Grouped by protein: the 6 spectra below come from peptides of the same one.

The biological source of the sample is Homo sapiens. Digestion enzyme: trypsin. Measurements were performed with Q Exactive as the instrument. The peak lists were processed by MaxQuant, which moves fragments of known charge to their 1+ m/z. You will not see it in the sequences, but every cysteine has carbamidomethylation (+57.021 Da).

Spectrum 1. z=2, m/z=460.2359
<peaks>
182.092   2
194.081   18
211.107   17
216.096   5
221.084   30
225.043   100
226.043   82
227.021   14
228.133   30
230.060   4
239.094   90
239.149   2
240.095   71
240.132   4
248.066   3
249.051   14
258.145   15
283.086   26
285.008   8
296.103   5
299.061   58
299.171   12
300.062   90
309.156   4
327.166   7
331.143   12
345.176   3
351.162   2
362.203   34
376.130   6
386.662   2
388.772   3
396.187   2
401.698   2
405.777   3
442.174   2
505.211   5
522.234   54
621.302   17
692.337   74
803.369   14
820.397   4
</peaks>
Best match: VQAVCSQK
Estimated confidence: 99%
Matched peaks: 211.107 -> b2-NH3, 228.133 -> b2, 258.145 -> y2-NH3, 299.171 -> b3, 331.143 -> int. AVC, 345.176 -> y3-NH3, 362.203 -> y3, 376.130 -> int. CSQ, 401.698 -> y7-H2O²⁺, 505.211 -> y4-NH3, 522.234 -> y4, 621.302 -> y5, 692.337 -> y6, 803.369 -> y7-NH3, 820.397 -> y7

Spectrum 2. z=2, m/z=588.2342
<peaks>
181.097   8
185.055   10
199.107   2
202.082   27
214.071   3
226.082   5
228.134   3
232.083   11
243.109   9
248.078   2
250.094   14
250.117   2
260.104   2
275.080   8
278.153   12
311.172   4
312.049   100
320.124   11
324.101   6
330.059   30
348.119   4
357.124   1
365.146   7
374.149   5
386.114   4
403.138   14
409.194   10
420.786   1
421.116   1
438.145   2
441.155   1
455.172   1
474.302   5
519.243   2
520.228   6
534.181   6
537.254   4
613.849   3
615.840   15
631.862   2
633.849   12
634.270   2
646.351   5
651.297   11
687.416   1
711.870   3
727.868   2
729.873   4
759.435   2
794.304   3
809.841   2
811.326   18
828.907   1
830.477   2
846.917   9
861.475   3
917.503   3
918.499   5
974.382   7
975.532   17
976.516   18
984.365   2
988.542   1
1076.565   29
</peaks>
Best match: SNYCNQMMK
Estimated confidence: 99%
Matched peaks: 185.055 -> b2-NH3, 202.082 -> b2, 278.153 -> y2, 348.119 -> b3-NH3, 365.146 -> b3, 374.149 -> int. NQM, 403.138 -> int. CNQ, 409.194 -> y3, 438.145 -> int. NYC, 519.243 -> y4-H2O, 520.228 -> y4-NH3, 534.181 -> int. CNQM, 537.254 -> y4, 634.270 -> y5-NH3, 651.297 -> y5, 794.304 -> y6-NH3, 811.326 -> y6, 974.382 -> y7

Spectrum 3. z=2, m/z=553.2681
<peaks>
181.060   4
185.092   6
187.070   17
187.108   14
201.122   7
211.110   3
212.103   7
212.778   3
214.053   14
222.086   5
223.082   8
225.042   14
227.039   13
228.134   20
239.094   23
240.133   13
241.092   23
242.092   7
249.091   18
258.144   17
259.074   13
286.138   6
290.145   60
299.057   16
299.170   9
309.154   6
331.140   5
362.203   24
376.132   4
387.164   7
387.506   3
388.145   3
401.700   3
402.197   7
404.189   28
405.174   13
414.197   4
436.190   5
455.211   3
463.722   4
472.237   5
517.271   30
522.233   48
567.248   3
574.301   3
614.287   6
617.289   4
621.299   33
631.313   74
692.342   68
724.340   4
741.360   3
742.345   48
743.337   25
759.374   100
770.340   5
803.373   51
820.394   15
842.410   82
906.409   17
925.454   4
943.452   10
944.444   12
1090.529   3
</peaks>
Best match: ADVQAVCSQK
Estimated confidence: 99%
Matched peaks: 187.070 -> b2, 258.144 -> a3, 286.138 -> b3, 299.170 -> int. VQA, 331.140 -> int. AVC, 362.203 -> y3, 401.700 -> y7-H2O²⁺, 414.197 -> b4, 522.233 -> y4, 621.299 -> y5, 692.342 -> y6, 803.373 -> y7-NH3, 820.394 -> y7

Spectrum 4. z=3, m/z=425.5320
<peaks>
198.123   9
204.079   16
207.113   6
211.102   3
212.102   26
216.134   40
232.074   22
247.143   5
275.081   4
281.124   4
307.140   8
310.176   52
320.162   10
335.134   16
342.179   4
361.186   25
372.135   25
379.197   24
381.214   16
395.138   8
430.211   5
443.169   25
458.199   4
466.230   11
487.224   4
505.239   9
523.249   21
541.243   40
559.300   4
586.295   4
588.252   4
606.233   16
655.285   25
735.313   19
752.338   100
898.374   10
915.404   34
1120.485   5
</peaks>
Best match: GSSKYPNCAYK
Estimated confidence: 99%
Matched peaks: 198.123 -> int. SK-H2O, 204.079 -> int. CA-CO, 212.102 -> int. PN, 216.134 -> int. SK, 232.074 -> int. CA, 275.081 -> int. NC, 310.176 -> y2, 342.179 -> b4-H2O, 361.186 -> int. SKY-H2O, 372.135 -> int. PNC, 379.197 -> int. SKY, 381.214 -> y3, 395.138 -> int. CAY, 443.169 -> int. PNCA, 458.199 -> y7²⁺, 466.230 -> int. SSKY, 505.239 -> b5-H2O, 523.249 -> b5, 541.243 -> y4, 606.233 -> int. PNCAY, 655.285 -> y5, 735.313 -> y6-NH3, 752.338 -> y6, 898.374 -> y7-NH3, 915.404 -> y7

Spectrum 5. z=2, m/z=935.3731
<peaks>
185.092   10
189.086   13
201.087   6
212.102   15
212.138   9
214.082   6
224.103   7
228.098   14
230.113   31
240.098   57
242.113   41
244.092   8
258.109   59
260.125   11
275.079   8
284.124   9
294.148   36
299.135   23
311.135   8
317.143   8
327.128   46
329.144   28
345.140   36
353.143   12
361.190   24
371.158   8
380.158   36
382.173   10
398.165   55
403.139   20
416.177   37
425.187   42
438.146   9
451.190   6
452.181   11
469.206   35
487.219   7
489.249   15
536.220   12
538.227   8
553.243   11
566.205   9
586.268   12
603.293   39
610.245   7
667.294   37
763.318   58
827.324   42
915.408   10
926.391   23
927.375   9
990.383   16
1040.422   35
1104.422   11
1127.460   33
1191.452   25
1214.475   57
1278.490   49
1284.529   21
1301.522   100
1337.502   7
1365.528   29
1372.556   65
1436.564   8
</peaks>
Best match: SSTSAASSSNYCNQMM[+15.9949]K
Estimated confidence: 95%
Matched peaks: 212.102 -> int. SAA-H2O, 230.113 -> int. SAA, 242.113 -> int. TSA-H2O, 258.109 -> b3-H2O, 260.125 -> int. TSA, 294.148 -> y2, 317.143 -> int. SAAS, 345.140 -> b4-H2O, 361.190 -> y3-CH4SO, 403.139 -> int. CNQ, 416.177 -> b5-H2O, 425.187 -> y3, 438.146 -> int. NYC, 487.219 -> b6-H2O, 489.249 -> y4-CH4SO, 536.220 -> y4-NH3, 553.243 -> y4, 566.205 -> int. YCNQ, 603.293 -> y5-CH4SO, 667.294 -> y5, 763.318 -> y6-CH4SO, 827.324 -> y6, 990.383 -> y7, 1040.422 -> y8-CH4SO, 1104.422 -> y8, 1127.460 -> y9-CH4SO, 1191.452 -> y9, 1278.490 -> y10, 1301.522 -> y11-CH4SO, 1365.528 -> y11, 1372.556 -> y12-CH4SO, 1436.564 -> y12

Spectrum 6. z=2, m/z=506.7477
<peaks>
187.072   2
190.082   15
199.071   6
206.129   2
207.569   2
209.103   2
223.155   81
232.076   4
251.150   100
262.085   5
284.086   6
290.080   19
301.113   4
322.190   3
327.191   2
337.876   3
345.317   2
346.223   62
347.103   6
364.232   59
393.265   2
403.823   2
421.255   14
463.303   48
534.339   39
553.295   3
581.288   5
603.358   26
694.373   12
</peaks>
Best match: HIIVACEGN
Estimated confidence: 99%
Matched peaks: 187.072 -> int. EG, 190.082 -> y2, 223.155 -> a2, 232.076 -> int. AC, 251.150 -> b2, 262.085 -> int. CE-CO, 290.080 -> int. CE, 301.113 -> y3-H2O, 346.223 -> b3-H2O, 347.103 -> int. CEG, 364.232 -> b3, 463.303 -> b4, 534.339 -> b5, 694.373 -> b6

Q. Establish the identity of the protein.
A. Ribonuclease pancreatic (RNASE1, P61823, Bos taurus).

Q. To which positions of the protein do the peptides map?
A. SSTSAASSSNYCNQMMK (41-57), SNYCNQMMK (49-57), ADVQAVCSQK (78-87), VQAVCSQK (80-87), GSSKYPNCAYK (114-124), HIIVACEGN (131-139).

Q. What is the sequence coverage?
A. 47 of 150 amino acid residues (31%).